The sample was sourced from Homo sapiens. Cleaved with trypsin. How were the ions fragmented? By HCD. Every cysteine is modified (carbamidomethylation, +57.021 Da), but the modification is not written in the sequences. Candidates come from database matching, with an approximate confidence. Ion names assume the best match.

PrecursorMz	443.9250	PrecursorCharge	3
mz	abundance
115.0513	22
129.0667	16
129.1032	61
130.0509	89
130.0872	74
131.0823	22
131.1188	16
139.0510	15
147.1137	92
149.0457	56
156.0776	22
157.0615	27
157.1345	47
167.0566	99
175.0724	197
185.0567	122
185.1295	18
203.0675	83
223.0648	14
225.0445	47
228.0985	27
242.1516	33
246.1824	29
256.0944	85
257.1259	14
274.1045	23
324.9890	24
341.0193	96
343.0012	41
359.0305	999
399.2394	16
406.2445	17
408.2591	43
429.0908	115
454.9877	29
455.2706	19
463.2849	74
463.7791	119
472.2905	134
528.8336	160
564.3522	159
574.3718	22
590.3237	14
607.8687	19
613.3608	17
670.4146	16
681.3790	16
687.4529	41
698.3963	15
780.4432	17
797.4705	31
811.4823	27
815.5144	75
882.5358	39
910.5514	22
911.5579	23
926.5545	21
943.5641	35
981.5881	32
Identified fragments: 175.07 is a2, 528.83 is y9^2+, 564.35 is y10^2+, 472.29 is y8^2+, 185.06 is b2-18, 463.78 is y8-17^2+, 147.11 is y1, 256.09 is b3-18, 203.07 is b2, 815.51 is y7, 130.09 is y1-17, 463.28 is y8-18^2+, 129.10 is y1-18, 157.13 is internal AL-28, 408.26 is y7^2+, 687.45 is y6, 242.15 is internal LQ, 246.18 is y2, 274.10 is b3, 574.37 is y5, 926.55 is y8-17, 607.87 is y11^2+, 185.13 is internal AL, 257.13 is internal QQ
Possible identities: {"DSALQQLRTAVK": "very strong"}
PTMs: none | Elemental formula: C56H100N18O19 | Matched intensity: 45% | Taxon: Homo sapiens | Neutral mass: 1328.753 Da